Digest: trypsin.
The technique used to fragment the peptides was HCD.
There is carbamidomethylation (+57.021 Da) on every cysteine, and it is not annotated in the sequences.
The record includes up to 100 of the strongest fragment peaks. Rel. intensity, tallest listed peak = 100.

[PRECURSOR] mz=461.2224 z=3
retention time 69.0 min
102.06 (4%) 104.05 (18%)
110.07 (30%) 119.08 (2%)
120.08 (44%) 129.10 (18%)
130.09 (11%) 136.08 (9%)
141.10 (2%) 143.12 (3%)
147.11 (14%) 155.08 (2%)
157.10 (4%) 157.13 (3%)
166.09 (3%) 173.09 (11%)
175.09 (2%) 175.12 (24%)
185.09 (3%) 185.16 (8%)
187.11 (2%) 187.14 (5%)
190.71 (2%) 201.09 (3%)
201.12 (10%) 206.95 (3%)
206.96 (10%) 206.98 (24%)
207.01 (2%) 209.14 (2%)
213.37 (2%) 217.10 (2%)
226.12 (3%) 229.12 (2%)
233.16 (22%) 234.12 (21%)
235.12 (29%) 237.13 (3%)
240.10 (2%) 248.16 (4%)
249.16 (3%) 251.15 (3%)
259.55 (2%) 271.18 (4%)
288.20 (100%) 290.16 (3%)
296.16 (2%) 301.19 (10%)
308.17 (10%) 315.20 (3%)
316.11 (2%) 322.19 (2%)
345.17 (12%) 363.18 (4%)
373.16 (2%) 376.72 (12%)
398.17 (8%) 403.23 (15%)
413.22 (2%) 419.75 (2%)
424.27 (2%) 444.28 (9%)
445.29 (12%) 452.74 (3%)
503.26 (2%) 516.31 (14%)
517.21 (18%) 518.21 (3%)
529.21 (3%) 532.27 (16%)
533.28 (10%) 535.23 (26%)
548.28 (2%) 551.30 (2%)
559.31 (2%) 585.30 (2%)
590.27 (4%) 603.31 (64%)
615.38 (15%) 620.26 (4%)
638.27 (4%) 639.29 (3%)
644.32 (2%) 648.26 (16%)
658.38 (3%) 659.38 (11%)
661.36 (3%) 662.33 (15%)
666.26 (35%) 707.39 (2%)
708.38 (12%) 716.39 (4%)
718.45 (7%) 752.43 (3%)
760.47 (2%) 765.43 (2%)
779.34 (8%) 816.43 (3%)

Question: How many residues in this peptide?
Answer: 12 residues long.

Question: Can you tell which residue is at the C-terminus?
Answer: The residue is arginine (R).

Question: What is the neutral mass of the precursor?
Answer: Neutral mass = 3 × (m/z − 1.00728) = 1380.645 Da.

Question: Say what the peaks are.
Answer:
m/z 102.06: E immonium
m/z 104.05: M immonium
m/z 110.07: H immonium
m/z 173.09: int(AE-CO)
m/z 175.12: y1
m/z 201.09: int(AE)
m/z 201.12: int(DI-CO)
m/z 226.12: int(PQ)
m/z 229.12: int(DI)
m/z 235.12: b2
m/z 271.18: y2-NH3
m/z 288.20: y2
m/z 316.11: int(AED)
m/z 345.17: b3-H2O
m/z 363.18: b3
m/z 398.17: int(PQGD)
m/z 403.23: y3
m/z 517.21: b5-H2O
m/z 529.21: int(PQGDM)
m/z 532.27: y4
m/z 535.23: b5
m/z 585.30: y5-H2O
m/z 603.31: y5
m/z 638.27: a6
m/z 648.26: b6-H2O
m/z 666.26: b6
m/z 716.39: y6
m/z 779.34: b7

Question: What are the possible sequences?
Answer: HPQGDMIAEDIR
P(correct): 99%

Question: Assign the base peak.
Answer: m/z 288.20 is labelled y2, which refers to the last 2 residues (IR), charge 1+.

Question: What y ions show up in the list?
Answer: y1, y2, y3, y4, y5 and y6.

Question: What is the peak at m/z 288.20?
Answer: The peak at m/z 288.20 is y2: the last 2 residues (IR), charge 1+.